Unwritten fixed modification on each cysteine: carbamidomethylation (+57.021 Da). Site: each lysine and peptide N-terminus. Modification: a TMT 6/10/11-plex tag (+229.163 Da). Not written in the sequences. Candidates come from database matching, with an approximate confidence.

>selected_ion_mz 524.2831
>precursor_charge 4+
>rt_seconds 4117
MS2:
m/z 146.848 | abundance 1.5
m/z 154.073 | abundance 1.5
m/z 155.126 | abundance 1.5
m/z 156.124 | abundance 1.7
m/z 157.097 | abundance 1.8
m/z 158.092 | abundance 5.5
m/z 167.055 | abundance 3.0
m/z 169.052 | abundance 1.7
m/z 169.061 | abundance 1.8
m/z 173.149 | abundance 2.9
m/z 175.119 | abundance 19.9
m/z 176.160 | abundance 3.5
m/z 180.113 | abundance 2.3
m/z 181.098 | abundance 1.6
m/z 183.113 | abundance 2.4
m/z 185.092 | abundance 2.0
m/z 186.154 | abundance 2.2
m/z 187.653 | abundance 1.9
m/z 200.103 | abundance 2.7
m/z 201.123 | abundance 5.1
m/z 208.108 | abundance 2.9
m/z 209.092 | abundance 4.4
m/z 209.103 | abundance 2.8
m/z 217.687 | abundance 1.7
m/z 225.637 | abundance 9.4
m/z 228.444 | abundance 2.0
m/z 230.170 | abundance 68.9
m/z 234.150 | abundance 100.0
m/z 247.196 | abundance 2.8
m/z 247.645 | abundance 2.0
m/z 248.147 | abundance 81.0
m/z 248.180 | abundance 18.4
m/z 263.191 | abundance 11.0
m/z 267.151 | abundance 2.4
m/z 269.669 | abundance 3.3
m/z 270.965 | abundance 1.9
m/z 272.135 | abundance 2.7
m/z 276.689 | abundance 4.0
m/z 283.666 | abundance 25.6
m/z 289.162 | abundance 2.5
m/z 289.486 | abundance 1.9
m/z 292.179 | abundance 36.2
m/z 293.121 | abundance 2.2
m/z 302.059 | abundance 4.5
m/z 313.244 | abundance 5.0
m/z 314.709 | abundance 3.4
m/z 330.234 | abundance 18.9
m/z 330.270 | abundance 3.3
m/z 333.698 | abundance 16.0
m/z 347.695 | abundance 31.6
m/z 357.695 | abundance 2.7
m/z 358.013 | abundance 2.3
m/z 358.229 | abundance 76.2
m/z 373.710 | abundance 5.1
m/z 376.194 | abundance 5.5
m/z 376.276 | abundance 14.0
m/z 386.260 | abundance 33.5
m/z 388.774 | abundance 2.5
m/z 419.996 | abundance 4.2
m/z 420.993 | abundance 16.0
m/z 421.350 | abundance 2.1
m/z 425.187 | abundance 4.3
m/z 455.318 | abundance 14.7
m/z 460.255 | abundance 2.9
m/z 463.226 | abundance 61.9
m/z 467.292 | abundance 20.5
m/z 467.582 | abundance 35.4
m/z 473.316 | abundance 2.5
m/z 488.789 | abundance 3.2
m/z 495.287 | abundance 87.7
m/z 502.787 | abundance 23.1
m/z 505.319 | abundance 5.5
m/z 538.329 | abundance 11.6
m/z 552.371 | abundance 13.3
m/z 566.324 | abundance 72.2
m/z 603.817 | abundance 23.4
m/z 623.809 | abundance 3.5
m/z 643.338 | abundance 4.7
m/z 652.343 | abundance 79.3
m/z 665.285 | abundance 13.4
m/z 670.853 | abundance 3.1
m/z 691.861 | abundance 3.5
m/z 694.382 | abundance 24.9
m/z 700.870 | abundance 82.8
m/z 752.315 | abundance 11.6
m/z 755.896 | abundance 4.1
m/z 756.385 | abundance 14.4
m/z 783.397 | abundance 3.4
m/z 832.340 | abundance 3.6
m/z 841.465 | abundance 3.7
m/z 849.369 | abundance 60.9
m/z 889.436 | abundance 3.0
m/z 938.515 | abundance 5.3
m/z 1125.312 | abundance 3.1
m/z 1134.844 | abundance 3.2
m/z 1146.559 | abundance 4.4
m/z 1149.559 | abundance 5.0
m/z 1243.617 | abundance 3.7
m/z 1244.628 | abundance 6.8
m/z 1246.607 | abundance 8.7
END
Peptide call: QHAQPPKPSSDSSGGR - secure, 99%
Precursor mass error: +0.6 ppm | Bonds covered: 13 of 15 | Source protein: TBC domain-containing protein kinase-like protein (TBCK, Q8TEA7) | Residues: 712-727 | Neutral mass: 2093.103 Da | Order not fixed by the main ion series: S10-D11
Assigned peaks:
175.119,y1
289.162,y3
376.194,y4
463.226,y5
665.285,y7
752.315,y8
849.369,y9
425.187,y9(2+)
603.817,y10(2+)
652.343,y11(2+)
700.870,y12(2+)
467.582,y12(3+)
358.229,b1
495.287,b2
248.147,b2(2+)
566.324,b3
283.666,b3(2+)
694.382,b4
347.695,b4(2+)
158.092,y1-NH3
272.135,y3-NH3
832.340,y9-NH3
643.338,y11-H2O(2+)
691.861,y12-H2O(2+)
755.896,y13-H2O(2+)
756.385,y13-NH3(2+)
330.234,a1
467.292,a2
538.329,a3
157.097,int(PS-CO)
185.092,int(PS)
200.103,int(AQ)
209.103,int(HA)
455.318,int(PK)
552.371,int(PPK)
841.465,int(PKPSSD)
230.170,whole tag

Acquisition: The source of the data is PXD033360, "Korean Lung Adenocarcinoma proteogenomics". Sampled organism(s): Homo sapiens. Sample details: material: lung tissue; clinical group: never-smoker lung adenocarcinoma without EGFR or ALK alteration; extract: tryptic peptides, high-pH reversed-phase fraction, global proteome; fraction: 13. The sample was digested using trypsin. Tandem mass spectra were obtained on Q Exactive by means of HCD fragmentation.